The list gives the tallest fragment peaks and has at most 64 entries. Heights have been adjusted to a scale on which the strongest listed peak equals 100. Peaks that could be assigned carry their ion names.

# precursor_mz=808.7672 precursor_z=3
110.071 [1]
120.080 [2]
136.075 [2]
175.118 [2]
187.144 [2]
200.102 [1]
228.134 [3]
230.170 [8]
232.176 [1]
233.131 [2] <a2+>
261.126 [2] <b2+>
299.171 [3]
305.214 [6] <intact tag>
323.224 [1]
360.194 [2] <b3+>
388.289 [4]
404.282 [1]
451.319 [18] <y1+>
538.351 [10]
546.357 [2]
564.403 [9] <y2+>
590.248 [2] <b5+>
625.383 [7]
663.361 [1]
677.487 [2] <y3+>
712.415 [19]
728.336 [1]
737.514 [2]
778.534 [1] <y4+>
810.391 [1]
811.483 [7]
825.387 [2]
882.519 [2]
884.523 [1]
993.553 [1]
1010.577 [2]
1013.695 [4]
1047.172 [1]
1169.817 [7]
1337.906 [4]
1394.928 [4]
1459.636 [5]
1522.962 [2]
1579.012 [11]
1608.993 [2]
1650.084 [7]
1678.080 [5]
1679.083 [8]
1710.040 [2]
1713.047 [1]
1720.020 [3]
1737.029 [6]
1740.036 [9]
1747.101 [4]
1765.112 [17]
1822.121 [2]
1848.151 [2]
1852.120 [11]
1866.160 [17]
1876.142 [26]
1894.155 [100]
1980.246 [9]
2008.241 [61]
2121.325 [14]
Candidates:
  M(ox)LVDDIGDVTITNDGATILK(tmtpro), highly likely
Chemical formula: C98[13C]7H179N23[15N]2O37S
Calculated mass: 2423.2790 Da
Precursor mass error: +0.3 ppm
Intensity explained: 9%
Bond coverage: 7 of 19
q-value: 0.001
From protein: T-complex protein 1 subunit alpha (Tcp1, P11983)
Residues: 44-63
Organism: Mus musculus
Residues the ladder does not order: M1-L2, I6-A16

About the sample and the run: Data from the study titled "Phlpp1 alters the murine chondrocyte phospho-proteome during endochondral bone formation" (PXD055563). The sample was sourced from Mus musculus. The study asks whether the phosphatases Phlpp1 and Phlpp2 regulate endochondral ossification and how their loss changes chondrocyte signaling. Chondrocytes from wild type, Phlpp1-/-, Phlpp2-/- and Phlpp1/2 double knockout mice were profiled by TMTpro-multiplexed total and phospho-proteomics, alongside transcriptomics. Sample details: material: chondrocytes; extract: total protein (unenriched); fraction: 04. Digest: trypsin. The experiment used Orbitrap Fusion Lumos as its mass spectrometer.